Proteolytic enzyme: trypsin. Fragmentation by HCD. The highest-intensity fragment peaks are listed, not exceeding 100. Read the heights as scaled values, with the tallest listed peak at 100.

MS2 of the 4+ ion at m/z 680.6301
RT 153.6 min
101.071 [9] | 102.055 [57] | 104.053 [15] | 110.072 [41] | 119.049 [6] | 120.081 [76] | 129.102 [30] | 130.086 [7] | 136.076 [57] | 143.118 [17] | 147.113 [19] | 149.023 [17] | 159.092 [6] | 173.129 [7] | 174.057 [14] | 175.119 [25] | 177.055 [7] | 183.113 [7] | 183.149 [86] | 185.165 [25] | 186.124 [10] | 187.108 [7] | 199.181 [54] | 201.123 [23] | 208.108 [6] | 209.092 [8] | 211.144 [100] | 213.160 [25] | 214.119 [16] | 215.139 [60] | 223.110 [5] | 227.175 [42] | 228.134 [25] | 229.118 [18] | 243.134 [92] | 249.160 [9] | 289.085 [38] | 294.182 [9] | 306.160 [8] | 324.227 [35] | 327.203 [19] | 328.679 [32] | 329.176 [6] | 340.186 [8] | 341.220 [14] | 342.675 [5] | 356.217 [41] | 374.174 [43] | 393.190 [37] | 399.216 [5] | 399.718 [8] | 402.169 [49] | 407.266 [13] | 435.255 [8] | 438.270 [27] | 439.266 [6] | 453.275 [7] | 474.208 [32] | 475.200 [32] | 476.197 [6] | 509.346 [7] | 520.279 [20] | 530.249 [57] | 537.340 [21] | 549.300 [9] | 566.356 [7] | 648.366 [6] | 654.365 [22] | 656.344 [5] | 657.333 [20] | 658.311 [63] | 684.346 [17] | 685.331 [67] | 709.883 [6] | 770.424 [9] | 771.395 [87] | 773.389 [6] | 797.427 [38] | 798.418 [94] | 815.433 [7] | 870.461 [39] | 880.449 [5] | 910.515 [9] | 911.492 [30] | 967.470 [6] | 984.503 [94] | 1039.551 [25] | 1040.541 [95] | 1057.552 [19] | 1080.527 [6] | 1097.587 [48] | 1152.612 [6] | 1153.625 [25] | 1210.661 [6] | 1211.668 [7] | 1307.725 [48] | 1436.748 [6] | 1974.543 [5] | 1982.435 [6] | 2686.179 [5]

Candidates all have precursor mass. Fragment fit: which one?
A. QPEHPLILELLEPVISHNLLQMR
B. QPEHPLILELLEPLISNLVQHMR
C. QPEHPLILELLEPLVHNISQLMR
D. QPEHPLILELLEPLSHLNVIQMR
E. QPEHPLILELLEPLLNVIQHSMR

Choose E, QPEHPLILELLEPLLNVIQHSMR. Matched ions (b and y): 9 for A, 11 for B, 10 for C, 10 for D and 16 for E.

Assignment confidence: firm
Matched peaks: 101.071 (a1) | 102.055 (imm(E)) | 104.053 (imm(M)) | 110.072 (imm(H)) | 175.119 (y1) | 183.149 (int(PL-CO)) | 185.165 (int(VI-CO)) | 186.124 (int(NV-CO)) | 199.181 (int(LI-CO)) | 208.108 (b2-H2O) | 209.092 (b2-NH3) | 211.144 (int(PL)) | 213.160 (int(VI)) | 214.119 (int(NV)) | 215.139 (int(LE-CO)) | 227.175 (int(LI)) | 228.134 (int(LN)) | 243.134 (int(LE)) | 306.160 (y2) | 324.227 (int(PLI)) | 327.203 (int(LNV)) | 340.186 (int(LEP)) | 341.220 (int(LLN)) | 342.675 (b6-H2O^2) | 356.217 (int(ILE)) | 393.190 (y3) | 399.216 (b7-H2O^2) | 399.718 (b7-NH3^2) | 438.270 (int(PLLN)) | 474.208 (b4-H2O) | 475.200 (b4-NH3) | 520.279 (b9-H2O^2) | 530.249 (y4) | 537.340 (int(PLLNV)) | 549.300 (y9^2) | 566.356 (int(PLILE)) | 654.365 (y11^2) | 658.311 (y5) | 684.346 (b6-H2O) | 685.331 (b6-NH3) | 709.883 (y12-H2O^2) | 771.395 (y6) | 797.427 (b7-H2O) | 798.418 (b7-NH3) | 815.433 (b7) | 870.461 (y7) | 910.515 (b8-H2O) | 911.492 (b8-NH3) | 967.470 (y8-NH3) | 984.503 (y8) | 1039.551 (b9-H2O) | 1040.541 (b9-NH3) | 1057.552 (b9) | 1097.587 (y9) | 1153.625 (b10-NH3) | 1210.661 (y10) | 1211.668 (y10 M+1) | 1307.725 (y11) | 1436.748 (y12)